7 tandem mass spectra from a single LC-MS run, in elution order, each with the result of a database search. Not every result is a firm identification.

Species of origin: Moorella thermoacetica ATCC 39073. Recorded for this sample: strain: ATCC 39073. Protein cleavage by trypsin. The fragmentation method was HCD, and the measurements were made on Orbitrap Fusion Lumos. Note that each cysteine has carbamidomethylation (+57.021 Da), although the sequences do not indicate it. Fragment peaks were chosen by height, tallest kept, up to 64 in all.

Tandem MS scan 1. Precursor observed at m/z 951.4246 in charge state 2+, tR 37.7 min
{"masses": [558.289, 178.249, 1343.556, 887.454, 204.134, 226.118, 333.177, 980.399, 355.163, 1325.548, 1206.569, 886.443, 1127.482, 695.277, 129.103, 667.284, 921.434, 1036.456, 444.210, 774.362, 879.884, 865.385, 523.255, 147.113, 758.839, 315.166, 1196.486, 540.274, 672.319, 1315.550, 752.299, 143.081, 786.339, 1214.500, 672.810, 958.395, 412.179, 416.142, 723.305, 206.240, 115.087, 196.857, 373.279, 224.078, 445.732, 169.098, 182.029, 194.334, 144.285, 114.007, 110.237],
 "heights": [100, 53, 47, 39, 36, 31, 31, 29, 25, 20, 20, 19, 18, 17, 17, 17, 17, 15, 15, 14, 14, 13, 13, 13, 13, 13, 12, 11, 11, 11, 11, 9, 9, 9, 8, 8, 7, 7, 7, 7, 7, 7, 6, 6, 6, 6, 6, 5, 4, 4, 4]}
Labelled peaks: 115.087 is a2, 129.103 is y1-18, 143.081 is b2, 147.113 is y1, 204.134 is y2, 226.118 is PQ internal, 315.166 is y3-18, 333.177 is y3, 355.163 is EPQ internal, 444.210 is y4-17, 540.274 is y5-18, 558.289 is y5, 667.284 is a8, 672.319 is y12(2+), 695.277 is b8, 752.299 is b9, 774.362 is y7, 865.385 is b10, 879.884 is y17(2+), 921.434 is y8, 980.399 is b11, 1036.456 is y9, 1127.482 is b12, 1196.486 is b13-18, 1206.569 is y11, 1214.500 is b13, 1315.550 is a14, 1325.548 is b14-18, 1343.556 is b14
Leading candidate: AAAGDGDHGLDFSEPQEGK at M+1
ID confidence: 99%

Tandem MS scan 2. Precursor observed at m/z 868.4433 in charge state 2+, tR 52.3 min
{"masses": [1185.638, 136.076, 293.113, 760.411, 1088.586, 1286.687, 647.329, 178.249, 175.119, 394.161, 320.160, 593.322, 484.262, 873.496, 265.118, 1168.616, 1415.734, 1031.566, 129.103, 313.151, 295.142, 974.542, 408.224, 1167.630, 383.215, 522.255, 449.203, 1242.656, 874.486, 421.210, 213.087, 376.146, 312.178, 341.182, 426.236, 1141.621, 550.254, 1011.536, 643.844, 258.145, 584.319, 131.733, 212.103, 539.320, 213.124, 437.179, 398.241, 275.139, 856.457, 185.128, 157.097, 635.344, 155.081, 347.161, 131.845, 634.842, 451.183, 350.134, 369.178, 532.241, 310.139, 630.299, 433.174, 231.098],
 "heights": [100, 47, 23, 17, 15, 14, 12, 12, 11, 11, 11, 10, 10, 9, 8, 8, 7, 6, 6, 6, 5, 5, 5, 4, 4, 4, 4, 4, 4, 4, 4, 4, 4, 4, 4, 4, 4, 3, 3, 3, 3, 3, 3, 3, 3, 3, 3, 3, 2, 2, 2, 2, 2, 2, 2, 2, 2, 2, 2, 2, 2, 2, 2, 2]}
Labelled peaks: 129.103 is a2, 136.076 is imm(Y), 155.081 is PG internal, 157.097 is b2, 175.119 is y1, 212.103 is PGG internal, 213.087 is ET-18 internal, 231.098 is ET internal, 265.118 is YT internal, 293.113 is YE internal, 312.178 is y2, 313.151 is TPGG internal, 320.160 is b3, 383.215 is y3, 394.161 is YET internal, 421.210 is a4, 426.236 is PGGTI internal, 449.203 is b4, 484.262 is y4, 522.255 is a5, 532.241 is b5-18, 539.320 is PGGTIL internal, 550.254 is b5, 584.319 is y11-18(2+), 593.322 is y11(2+), 630.299 is y5-17, 634.842 is y12-18(2+), 635.344 is y12-18(2+)+i, 643.844 is y12(2+), 647.329 is y5, 760.411 is y6, 873.496 is y7, 974.542 is y8, 1031.566 is y9, 1088.586 is y10, 1167.630 is y11-18, 1168.616 is y11-17, 1185.638 is y11, 1286.687 is y12, 1415.734 is y13
Leading candidate: GVYETPGGTILYTAHR at M+1
ID confidence: 99%

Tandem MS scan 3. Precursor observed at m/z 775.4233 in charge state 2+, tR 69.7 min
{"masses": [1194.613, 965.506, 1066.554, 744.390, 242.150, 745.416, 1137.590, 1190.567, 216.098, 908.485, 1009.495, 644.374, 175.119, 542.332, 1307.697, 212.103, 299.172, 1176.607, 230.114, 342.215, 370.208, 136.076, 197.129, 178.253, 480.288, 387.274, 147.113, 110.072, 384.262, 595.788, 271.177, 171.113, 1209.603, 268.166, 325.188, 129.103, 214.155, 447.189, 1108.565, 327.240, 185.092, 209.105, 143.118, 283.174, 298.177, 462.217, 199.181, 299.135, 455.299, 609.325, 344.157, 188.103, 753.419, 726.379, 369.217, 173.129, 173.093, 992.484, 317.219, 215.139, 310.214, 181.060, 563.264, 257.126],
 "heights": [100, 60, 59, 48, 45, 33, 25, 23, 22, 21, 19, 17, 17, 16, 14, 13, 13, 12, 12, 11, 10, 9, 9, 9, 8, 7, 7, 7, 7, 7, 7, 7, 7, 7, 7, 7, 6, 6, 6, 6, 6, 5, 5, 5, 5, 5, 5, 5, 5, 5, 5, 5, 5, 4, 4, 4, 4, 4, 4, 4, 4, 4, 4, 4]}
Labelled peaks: 136.076 is imm(Y), 143.118 is GI-28 internal, 171.113 is GI internal, 173.093 is AT internal, 175.119 is y1, 212.103 is GAT-18 internal, 214.155 is a3, 230.114 is GAT internal, 242.150 is b3, 387.274 is y3, 644.374 is y6, 745.416 is y7, 908.485 is y8, 965.506 is y9, 1066.554 is y10, 1137.590 is y11, 1176.607 is y12-18, 1194.613 is y12, 1307.697 is y13
Leading candidate: AGIIGATGYTGAELVR at M+1
ID confidence: 99%

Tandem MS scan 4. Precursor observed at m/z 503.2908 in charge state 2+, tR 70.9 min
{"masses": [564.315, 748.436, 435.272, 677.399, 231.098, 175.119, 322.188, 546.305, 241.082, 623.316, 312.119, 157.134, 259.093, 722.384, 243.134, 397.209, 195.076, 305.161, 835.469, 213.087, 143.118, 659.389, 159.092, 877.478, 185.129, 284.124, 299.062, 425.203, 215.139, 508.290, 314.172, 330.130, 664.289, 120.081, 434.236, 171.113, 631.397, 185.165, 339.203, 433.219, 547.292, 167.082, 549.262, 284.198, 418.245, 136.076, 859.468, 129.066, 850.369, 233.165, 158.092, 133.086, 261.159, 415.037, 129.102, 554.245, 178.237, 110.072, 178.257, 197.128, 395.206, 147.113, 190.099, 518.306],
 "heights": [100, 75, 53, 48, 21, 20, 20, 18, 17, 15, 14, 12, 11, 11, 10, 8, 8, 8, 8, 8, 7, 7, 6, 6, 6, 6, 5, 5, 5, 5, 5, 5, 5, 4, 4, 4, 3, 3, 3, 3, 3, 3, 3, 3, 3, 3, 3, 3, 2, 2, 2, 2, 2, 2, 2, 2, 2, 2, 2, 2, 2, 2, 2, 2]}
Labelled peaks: 136.076 is imm(Y), 143.118 is a2, 158.092 is y1-17, 171.113 is b2, 175.119 is y1, 284.198 is b3, 395.206 is y3, 508.290 is y4, 623.316 is y5, 722.384 is y6, 835.469 is y7
Leading candidate: GILVDIYGR
ID confidence: 90%

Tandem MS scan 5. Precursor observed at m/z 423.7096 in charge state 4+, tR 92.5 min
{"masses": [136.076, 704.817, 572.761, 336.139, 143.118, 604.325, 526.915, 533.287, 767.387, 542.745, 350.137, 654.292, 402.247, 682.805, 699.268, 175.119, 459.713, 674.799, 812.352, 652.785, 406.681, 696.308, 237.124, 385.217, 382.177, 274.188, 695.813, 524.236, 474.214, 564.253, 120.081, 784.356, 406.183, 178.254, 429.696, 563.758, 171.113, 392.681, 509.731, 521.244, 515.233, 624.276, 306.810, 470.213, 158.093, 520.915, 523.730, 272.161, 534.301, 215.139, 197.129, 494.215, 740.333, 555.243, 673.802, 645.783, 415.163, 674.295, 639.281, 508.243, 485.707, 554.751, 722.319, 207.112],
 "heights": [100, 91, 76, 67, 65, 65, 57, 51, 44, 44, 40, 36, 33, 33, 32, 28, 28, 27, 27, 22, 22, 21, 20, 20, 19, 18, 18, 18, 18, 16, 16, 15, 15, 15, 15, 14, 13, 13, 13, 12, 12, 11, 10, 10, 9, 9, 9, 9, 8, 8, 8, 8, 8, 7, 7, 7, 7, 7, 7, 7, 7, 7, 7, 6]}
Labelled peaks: 136.076 is imm(Y), 143.118 is a2, 158.093 is y1-17, 171.113 is b2, 175.119 is y1, 197.129 is IT-18 internal, 215.139 is IT internal, 272.161 is GIT internal, 274.188 is y2, 385.217 is y3-17, 402.247 is y3, 515.233 is y8-18(2+), 524.236 is y8(2+), 533.287 is y4, 563.758 is y9-18(2+), 564.253 is y9-17(2+), 572.761 is y9(2+), 604.325 is y5, 645.783 is y10-17(2+), 654.292 is y10(2+), 695.813 is y11-18(2+), 696.308 is y11-17(2+), 704.817 is y11(2+), 767.387 is y6, 784.356 is a7, 812.352 is b7
Leading candidate: LGITYPEIYAMQVR, carrying a calcium ion in place of two protons (+37.947 Da) at an undetermined site
ID confidence: 90%

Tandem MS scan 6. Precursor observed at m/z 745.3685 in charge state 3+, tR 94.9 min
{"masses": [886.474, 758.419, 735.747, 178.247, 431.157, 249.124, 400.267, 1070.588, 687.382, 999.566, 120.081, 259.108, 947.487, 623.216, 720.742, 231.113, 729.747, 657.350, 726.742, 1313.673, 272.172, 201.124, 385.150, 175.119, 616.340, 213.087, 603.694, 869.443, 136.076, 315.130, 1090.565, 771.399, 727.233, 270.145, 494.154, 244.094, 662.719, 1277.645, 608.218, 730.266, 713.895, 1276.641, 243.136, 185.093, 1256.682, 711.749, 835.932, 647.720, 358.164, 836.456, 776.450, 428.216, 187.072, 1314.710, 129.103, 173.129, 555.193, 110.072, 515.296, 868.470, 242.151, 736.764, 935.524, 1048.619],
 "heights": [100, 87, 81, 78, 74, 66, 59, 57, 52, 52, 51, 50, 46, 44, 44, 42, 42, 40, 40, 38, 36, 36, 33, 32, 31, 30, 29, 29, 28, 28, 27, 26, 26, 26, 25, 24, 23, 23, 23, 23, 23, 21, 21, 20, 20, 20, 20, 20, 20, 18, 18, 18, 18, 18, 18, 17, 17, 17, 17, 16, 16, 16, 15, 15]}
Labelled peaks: 120.081 is imm(F), 175.119 is y1, 187.072 is GE internal, 242.151 is IQ internal, 243.136 is LE internal, 244.094 is GGE internal, 249.124 is a2, 259.108 is b2-18, 272.172 is y2, 315.130 is GGEA internal, 358.164 is DLE internal, 400.267 is y3, 431.157 is b4-18, 515.296 is y4, 616.340 is y5, 657.350 is y13(2+), 687.382 is y6, 713.895 is y14(2+), 758.419 is y7, 771.399 is y15(2+), 835.932 is y16(2+), 868.470 is y8-18, 869.443 is y8-17, 886.474 is y8, 999.566 is y9, 1070.588 is y10, 1256.682 is y12, 1313.673 is y13
Leading candidate: EFGDLEDLGGEAIQAATDKPR at M+2
ID confidence: 99%

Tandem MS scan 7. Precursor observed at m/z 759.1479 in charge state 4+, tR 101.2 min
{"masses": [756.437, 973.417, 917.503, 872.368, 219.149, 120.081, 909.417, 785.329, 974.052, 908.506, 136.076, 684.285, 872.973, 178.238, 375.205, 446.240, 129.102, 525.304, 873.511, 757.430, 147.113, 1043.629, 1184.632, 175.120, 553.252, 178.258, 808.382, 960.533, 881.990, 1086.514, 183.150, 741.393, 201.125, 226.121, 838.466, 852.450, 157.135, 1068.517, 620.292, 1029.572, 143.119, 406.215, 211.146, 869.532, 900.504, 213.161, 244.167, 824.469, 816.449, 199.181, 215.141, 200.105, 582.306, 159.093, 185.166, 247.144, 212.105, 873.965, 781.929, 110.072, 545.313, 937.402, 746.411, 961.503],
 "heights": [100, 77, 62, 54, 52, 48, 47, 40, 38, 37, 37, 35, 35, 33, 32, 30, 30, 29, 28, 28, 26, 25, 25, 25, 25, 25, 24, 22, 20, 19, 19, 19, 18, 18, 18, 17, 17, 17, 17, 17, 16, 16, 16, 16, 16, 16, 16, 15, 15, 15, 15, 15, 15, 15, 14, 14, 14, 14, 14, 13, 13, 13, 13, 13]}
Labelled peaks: 110.072 is imm(H), 120.081 is imm(F), 129.102 is y1-18, 147.113 is y1, 185.166 is LV-28 internal, 200.105 is QA internal, 201.125 is IS internal, 213.161 is LV internal, 215.141 is LT internal, 219.149 is a2, 226.121 is PQ internal, 247.144 is b2, 375.205 is b3, 406.215 is y3, 446.240 is b4, 545.313 is b5, 553.252 is y4, 620.292 is y5-64, 684.285 is y5, 781.929 is b14(2+), 785.329 is y6, 838.466 is b15(2+), 872.368 is y7, 872.973 is b16-18(2+), 881.990 is b16(2+), 908.506 is b17-18(2+), 909.417 is y8-64, 917.503 is b17(2+), 973.417 is y8, 974.052 is b18(2+), 1086.514 is y9
Leading candidate: FVQAVEEHKPQLVGISALLTSTMM[+15.9949]QMK at M+1
ID confidence: 75%
Next best: FVQAVEEHKPQLVGISALLTSTMMQM[+15.9949]K at M+1 [15%]; FVQAVEEHKPQLVGISALLTSTM[+15.9949]MQMK at M+1 [5%]
The site of the modification is ambiguous.